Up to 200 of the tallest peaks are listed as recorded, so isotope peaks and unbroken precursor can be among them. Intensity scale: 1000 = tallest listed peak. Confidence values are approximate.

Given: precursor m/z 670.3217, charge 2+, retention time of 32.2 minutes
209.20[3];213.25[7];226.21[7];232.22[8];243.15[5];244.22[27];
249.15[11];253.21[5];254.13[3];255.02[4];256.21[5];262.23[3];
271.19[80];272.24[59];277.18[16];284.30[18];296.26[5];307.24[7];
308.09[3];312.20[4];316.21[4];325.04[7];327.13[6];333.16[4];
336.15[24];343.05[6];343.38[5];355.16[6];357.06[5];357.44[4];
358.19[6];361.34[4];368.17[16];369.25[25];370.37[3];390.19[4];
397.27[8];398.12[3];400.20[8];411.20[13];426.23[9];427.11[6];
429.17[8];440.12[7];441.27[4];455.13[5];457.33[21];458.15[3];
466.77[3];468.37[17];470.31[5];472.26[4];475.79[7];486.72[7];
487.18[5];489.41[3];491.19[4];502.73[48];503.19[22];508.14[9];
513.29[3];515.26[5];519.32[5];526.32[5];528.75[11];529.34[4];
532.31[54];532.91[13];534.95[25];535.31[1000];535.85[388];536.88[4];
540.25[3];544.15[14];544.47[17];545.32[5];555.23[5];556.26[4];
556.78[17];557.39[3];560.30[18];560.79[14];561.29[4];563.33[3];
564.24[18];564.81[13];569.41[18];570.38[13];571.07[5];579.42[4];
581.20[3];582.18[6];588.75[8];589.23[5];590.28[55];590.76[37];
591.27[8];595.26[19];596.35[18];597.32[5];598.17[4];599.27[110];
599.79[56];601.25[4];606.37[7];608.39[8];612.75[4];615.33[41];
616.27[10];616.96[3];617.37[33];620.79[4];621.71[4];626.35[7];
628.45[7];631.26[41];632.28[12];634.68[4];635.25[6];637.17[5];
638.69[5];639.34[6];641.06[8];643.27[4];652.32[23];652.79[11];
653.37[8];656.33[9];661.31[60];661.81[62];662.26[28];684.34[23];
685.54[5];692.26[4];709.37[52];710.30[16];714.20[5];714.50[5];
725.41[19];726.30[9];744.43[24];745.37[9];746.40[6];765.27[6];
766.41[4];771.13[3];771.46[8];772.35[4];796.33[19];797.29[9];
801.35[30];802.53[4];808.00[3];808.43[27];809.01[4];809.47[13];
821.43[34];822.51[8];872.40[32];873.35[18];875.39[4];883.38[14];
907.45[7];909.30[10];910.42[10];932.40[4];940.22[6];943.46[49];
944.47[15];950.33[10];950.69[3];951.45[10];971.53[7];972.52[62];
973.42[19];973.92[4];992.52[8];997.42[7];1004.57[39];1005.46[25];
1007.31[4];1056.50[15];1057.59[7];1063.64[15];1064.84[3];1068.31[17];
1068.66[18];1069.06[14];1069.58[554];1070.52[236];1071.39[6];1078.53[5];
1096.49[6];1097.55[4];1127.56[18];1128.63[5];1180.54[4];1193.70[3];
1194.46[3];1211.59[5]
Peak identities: y2 +PR = 272.24 | y5 +GGA = 457.33 | y7 +AS = 615.33 | y8 +E = 744.43 | y10 +PM = 972.52 | y11 +P = 1069.58 | y11++ = 535.31 | y12++ +Q = 599.27 | b3 +AAQ = 271.19 | y12-H2O++ = 590.28 | y5 isotope = 458.15 | y7 isotope = 616.27 | y8 isotope = 745.37 | y10 isotope = 973.42 | y11 isotope = 1070.52
Proposed peptides: {"AAQPPMEASGGAPR": "near certain"}
Modifications: none
Chemical formula: C55H90N18O19S
Calculated monoisotopic mass: 1338.6350 Da
Precursor error: -4.6 ppm
Bonds covered: 7 of 13
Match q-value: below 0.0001

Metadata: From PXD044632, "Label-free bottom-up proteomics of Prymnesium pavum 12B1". The material is from Prymnesium parvum. The sample: strain: 12B1; material: lyophilized cell pellet; extract: tryptic peptides (urea/SDS lysate). Proteolysis was carried out with trypsin. How were the spectra acquired? On Orbitrap Fusion, using CID. MS2 resolution: low (0.5 m/z tolerance).